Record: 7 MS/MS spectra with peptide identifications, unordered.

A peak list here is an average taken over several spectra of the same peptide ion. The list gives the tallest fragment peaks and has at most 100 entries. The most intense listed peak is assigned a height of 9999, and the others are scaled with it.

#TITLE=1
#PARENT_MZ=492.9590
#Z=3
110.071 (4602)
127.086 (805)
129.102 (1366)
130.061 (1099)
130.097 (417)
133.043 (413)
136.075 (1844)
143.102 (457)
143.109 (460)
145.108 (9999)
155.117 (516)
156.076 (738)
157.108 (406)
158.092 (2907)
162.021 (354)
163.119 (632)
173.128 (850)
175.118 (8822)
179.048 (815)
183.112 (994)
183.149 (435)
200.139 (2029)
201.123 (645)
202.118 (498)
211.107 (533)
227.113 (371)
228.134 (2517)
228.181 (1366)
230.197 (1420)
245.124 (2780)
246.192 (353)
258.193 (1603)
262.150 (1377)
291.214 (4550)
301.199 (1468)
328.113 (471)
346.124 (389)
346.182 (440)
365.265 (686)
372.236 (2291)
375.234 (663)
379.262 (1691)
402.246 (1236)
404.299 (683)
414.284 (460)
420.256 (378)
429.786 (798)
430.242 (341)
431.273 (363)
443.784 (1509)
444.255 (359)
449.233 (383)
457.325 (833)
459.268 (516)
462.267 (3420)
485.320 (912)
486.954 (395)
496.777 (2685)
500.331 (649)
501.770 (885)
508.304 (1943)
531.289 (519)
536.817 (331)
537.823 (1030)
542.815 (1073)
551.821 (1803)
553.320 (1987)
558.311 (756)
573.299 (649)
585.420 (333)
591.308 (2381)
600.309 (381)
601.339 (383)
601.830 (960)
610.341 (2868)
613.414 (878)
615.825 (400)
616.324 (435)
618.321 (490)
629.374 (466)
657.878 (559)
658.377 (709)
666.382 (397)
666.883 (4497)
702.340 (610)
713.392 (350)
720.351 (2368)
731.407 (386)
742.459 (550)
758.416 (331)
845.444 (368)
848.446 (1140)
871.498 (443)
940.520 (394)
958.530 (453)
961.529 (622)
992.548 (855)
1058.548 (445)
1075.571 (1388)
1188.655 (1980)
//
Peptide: [iTRAQ4plex]-LNIK[iTRAQ4plex]EESISR (high, 99%)
Calculated monoisotopic mass: 1475.8551 Da; Explained intensity: 60%
Ion assignments: cleaved tag at 145.108; y1 at 175.118; y4 at 462.267; y1-NH3 at 158.092; y9(2+) at 610.341; y2-NH3 at 245.124; y7(2+) at 496.777; internal-NI at 228.134; y5 at 591.308; y6 at 720.351; b2 at 372.236; internal-NI-CO at 200.139; y8(2+) at 553.320; b6(2+) at 508.304; b7(2+) at 551.821; b4(2+) at 379.262; b1 at 258.193; b5(2+) at 443.784; a1 at 230.197; y2 at 262.150; internal-K[iTRAQ4plex]E at 402.246; b7-H2O(2+) at 542.815; internal-SI-H2O at 183.112; y9-NH3(2+) at 601.830; b3 at 485.320; y7 at 992.548; internal-SI-CO at 173.128; a3 at 457.325; y3 at 375.234; internal-NIK[iTRAQ4plex] at 500.331; y5-H2O at 573.299; internal-SI at 201.123; y6-H2O at 702.340; internal-K[iTRAQ4plex]EE at 531.289; internal-K[iTRAQ4plex]EES at 618.321; internal-EES-H2O at 328.113; internal-NIK[iTRAQ4plex]E at 629.374; y1-H2O at 157.108; p-H2O(3+) at 486.954; internal-EES at 346.124; y9-H2O(2+) at 601.339; y4-H2O at 444.255

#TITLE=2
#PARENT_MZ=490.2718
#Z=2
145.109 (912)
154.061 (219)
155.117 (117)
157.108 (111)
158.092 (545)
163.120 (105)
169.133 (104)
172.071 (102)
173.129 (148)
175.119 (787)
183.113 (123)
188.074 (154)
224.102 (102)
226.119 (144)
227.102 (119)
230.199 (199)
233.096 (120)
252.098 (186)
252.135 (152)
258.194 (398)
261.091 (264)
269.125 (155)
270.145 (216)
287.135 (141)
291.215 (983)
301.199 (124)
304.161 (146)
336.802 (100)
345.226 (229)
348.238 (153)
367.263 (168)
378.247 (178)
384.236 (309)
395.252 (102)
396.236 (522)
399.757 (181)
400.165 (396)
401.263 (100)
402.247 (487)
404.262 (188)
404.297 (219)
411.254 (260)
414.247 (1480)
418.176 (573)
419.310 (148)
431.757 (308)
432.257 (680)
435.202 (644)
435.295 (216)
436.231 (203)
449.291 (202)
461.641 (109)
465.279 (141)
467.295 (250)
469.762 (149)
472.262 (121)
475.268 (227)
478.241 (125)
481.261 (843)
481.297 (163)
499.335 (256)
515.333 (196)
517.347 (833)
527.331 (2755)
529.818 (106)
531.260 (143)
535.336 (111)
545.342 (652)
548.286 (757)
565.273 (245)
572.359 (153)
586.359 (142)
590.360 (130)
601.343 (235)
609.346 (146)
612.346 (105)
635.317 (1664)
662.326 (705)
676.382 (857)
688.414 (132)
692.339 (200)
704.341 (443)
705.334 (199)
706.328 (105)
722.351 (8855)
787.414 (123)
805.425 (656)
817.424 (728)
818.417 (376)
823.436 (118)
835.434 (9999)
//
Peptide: [iTRAQ4plex]-LSSIMER (high, 99%)
Calculated monoisotopic mass: 978.5290 Da; Explained intensity: 52%
Ion assignments: y6 at 722.351; b4-H2O at 527.331; y5 at 635.317; b3-H2O at 414.247; cleaved tag at 145.109; b5 at 676.382; a4 at 517.347; y1 at 175.119; y4 at 548.286; b3 at 432.257; b6 at 805.425; b4 at 545.342; y3 at 435.202; y3-NH3 at 418.176; y1-NH3 at 158.092; y6-H2O at 704.341; b1 at 258.194; internal-ME at 261.091; b2 at 345.226; y6-H2O isotope at 705.334; a1 at 230.199; a3 at 404.262; y2 at 304.161; y4-NH3 at 531.260; y2-NH3 at 287.135; b6-H2O at 787.414; internal-ME-CO at 233.096; y1-H2O at 157.108; y6-H2O 2nd isotope at 706.328

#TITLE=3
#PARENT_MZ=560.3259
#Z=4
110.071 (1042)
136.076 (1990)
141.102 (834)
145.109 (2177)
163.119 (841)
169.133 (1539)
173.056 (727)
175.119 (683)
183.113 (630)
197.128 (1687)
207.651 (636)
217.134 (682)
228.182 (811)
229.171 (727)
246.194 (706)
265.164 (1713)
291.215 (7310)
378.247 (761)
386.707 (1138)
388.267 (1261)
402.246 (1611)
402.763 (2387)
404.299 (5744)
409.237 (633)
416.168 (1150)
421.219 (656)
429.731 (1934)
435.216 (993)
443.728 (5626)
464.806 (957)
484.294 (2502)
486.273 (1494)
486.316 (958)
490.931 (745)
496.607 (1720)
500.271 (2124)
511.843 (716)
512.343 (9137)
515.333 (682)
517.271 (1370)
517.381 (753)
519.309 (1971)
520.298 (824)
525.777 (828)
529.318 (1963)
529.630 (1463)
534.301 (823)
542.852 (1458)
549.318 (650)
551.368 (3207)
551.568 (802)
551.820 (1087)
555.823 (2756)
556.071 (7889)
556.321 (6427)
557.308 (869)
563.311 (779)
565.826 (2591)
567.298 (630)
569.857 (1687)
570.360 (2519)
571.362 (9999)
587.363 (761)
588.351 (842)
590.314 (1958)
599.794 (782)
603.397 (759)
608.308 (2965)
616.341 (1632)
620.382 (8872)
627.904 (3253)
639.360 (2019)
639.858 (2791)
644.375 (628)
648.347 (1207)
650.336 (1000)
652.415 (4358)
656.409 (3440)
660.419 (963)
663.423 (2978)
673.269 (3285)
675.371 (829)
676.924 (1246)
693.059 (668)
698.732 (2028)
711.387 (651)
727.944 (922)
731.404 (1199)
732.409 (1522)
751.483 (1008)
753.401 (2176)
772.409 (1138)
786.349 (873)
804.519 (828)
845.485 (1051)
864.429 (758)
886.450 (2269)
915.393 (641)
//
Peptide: [iTRAQ4plex]-IRDENNLTDK[iTRAQ4plex]VTFLK[iTRAQ4plex] (high, 99%)
Calculated monoisotopic mass: 2237.2745 Da; Explained intensity: 47%
Ion assignments: y6(2+) at 512.343; y8(2+) at 620.382; p-NH3(4+) at 556.071; y1 at 291.215; p-NH3(4+) isotope at 556.321; y2 at 404.299; b6(2+) at 443.728; y4 at 652.415; y3 at 551.368; b9(2+) at 608.308; p-H2O(4+) at 555.823; b6 at 886.450; cleaved tag at 145.109; b7(2+) at 500.271; b3 at 529.318; b10(3+) at 496.607; b3(2+) at 265.164; y7(2+) at 569.857; b11(3+) at 529.630; y9(2+) at 676.924; b5(2+) at 386.707; b5 at 772.409; y5 at 751.483; b6-NH3(2+) at 435.216; internal-TDK[iTRAQ4plex]V at 588.351; b9-NH3(2+) at 599.794; b12(3+) at 563.311; b2(2+) at 207.651

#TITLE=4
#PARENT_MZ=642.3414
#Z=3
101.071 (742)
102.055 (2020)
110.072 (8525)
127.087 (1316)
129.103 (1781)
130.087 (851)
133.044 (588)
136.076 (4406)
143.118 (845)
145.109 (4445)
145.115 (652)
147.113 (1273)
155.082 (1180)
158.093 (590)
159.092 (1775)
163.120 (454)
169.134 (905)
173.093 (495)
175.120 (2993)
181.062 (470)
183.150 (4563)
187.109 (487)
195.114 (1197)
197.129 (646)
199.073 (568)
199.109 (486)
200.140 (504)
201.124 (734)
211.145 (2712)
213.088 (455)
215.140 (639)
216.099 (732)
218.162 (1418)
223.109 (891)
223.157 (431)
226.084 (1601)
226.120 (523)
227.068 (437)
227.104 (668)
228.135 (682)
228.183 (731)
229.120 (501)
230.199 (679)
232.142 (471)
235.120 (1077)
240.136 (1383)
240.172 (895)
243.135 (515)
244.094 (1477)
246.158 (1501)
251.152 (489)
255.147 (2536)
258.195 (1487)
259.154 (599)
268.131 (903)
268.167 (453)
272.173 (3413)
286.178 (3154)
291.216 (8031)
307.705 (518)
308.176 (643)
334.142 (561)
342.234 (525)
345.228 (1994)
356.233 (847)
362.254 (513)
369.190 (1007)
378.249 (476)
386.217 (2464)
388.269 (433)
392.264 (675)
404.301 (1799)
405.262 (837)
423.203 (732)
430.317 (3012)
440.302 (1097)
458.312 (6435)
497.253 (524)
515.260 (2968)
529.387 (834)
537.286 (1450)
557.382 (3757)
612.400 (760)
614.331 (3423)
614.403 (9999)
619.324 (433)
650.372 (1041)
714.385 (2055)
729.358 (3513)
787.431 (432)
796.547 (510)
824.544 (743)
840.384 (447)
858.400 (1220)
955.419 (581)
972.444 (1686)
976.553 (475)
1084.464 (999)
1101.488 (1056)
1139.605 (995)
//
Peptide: [iTRAQ4plex]-LSLVGPIENEDVENPR (high, 99%)
Calculated monoisotopic mass: 1924.0024 Da; Explained intensity: 44%
Ion assignments: b5 at 614.403; b3 at 458.312; cleaved tag at 145.109; b4 at 557.382; y6 at 729.358; y5 at 614.331; y2 at 272.173; a3 at 430.317; y1 at 175.120; y4 at 515.260; y2-NH3 at 255.147; y3 at 386.217; E immonium at 102.055; b2 at 345.228; y8 at 972.444; b1 at 258.195; y7 at 858.400; b3-H2O at 440.302; y9 at 1101.488; y3-NH3 at 369.190; y9-NH3 at 1084.464; a4 at 529.387; b7 at 824.544; a1 at 230.199; y1-NH3 at 158.093; y8-NH3 at 955.419; y4-H2O at 497.253; a7 at 796.547; internal-GPI at 268.167; y7-H2O at 840.384

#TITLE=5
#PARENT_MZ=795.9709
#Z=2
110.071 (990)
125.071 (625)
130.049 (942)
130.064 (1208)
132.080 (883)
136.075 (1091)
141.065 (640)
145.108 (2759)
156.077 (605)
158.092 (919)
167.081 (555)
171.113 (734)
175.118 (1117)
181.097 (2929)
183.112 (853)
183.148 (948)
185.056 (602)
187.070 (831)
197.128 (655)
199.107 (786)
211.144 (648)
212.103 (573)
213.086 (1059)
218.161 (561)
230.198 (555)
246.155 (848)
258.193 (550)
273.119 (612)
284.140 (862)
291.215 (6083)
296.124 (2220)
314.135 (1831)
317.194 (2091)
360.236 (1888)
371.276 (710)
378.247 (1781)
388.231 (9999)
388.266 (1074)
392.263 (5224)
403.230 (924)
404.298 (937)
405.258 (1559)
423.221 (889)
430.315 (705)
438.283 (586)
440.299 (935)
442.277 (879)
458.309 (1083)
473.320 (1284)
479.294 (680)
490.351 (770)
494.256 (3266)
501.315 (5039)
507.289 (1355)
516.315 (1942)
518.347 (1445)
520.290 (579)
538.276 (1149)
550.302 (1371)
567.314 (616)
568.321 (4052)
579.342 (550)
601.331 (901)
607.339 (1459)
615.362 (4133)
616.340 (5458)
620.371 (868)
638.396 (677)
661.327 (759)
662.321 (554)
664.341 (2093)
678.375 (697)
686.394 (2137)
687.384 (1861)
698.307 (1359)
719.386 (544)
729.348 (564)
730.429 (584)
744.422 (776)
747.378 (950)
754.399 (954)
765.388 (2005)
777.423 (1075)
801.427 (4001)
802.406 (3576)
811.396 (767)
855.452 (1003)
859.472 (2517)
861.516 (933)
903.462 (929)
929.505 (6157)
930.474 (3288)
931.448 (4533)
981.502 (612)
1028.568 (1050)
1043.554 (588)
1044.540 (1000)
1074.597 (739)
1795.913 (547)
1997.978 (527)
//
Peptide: [iTRAQ4plex]-ILFPDIQIDTK[iTRAQ4plex] (fairly high, 90%)
Calculated monoisotopic mass: 1589.9272 Da; Explained intensity: 14%; Protein: MATH and LRR domain-containing protein PFE0570w (PFE0570w, Q8I3Z1); Protein positions: 6180-6190
Ion assignments: y1 at 291.215; y2 at 392.263; cleaved tag at 145.108; b3 at 518.347; y3 at 507.289; y6 at 861.516; y4 at 620.371; a3 at 490.351; b2 at 371.276; b5 at 730.429; a1 at 230.198; b1 at 258.193

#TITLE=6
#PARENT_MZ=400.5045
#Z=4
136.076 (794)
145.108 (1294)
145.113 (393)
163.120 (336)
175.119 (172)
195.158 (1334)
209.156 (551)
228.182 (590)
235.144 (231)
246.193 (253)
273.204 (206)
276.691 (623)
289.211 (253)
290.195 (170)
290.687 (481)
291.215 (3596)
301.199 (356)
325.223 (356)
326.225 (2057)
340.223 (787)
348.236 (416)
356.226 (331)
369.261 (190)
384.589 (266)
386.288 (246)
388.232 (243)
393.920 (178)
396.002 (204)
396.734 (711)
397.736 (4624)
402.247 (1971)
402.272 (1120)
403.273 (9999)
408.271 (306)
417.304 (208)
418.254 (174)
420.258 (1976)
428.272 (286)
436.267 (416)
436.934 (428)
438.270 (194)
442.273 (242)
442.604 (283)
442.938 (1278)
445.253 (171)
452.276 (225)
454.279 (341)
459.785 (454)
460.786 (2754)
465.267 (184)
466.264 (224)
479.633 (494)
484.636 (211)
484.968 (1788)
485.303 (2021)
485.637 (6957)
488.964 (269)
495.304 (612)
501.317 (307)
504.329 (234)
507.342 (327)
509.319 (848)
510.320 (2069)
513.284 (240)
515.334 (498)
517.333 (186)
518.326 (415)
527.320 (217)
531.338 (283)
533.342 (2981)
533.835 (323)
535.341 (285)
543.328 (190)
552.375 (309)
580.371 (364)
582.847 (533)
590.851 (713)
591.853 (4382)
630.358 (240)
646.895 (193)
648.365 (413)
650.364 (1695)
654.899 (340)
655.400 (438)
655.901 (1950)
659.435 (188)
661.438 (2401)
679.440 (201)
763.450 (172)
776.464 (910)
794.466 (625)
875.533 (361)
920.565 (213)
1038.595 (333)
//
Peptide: [iTRAQ4plex]-K[iTRAQ4plex]YVDK[iTRAQ4plex]LEK[iTRAQ4plex] (high, 99%)
Calculated monoisotopic mass: 1597.9890 Da; Explained intensity: 55%
Ion assignments: y4(2+) at 403.273; b4(2+) at 397.736; y7(2+) at 591.853; y1 at 291.215; y3 at 533.342; y5(2+) at 460.786; y6(2+) at 510.320; y2 at 420.258; y2-H2O at 402.247; internal-YVDK[iTRAQ4plex] at 650.364; cleaved tag at 145.108; Y immonium at 136.076; b3(2+) at 340.223; b4 at 794.466; b1(2+) at 209.156; y7-H2O(2+) at 582.847; y3-H2O at 515.334; b2(2+) at 290.687; b7(2+) isotope at 655.400; b7(3+) at 436.934; b2 at 580.371; b7(2+) at 654.899; b5(3+) at 356.226; b5(2+) at 533.835; a2 at 552.375; y6-H2O(2+) at 501.317; internal-K[iTRAQ4plex]L at 386.288; internal-DK[iTRAQ4plex] at 388.232; internal-DK[iTRAQ4plex]LE at 630.358; y5-NH3(2+) at 452.276; y5 at 920.565; b1 at 417.304; y1-H2O at 273.204; p-H2O(4+) at 396.002; b3 at 679.440; b6(3+) at 393.920

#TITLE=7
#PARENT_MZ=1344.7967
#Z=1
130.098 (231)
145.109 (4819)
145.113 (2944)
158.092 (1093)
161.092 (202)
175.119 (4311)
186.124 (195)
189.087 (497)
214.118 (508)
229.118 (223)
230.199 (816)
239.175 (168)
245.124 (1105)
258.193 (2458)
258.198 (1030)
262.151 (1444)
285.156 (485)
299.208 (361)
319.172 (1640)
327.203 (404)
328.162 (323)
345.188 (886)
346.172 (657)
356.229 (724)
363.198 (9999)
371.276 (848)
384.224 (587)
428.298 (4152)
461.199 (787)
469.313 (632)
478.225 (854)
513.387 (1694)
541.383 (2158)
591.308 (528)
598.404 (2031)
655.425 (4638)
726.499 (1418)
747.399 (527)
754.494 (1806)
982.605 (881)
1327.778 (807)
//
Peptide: [iTRAQ4plex]-IIGLGGVLDTSR (high, 99%)
Calculated monoisotopic mass: 1343.7894 Da; Explained intensity: 80%
Ion assignments: y3 at 363.198; cleaved tag at 145.109; b6 at 655.425; y1 at 175.119; b3 at 428.298; b1 at 258.193; b4 at 541.383; b5 at 598.404; b7 at 754.494; a4 at 513.387; y2 at 262.151; a7 at 726.499; y3-H2O at 345.188; b9 at 982.605; y4 at 478.225; b2 at 371.276; a1 at 230.199; p-NH3 at 1327.778; y5 at 591.308; y7 at 747.399; internal-GGV at 214.118; internal-TS at 189.087; internal-GLGG at 285.156; internal-LGGV at 327.203; internal-LD at 229.118; internal-TS-CO at 161.092

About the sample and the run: Organism: Plasmodium falciparum. Acquired with HCD fragmentation.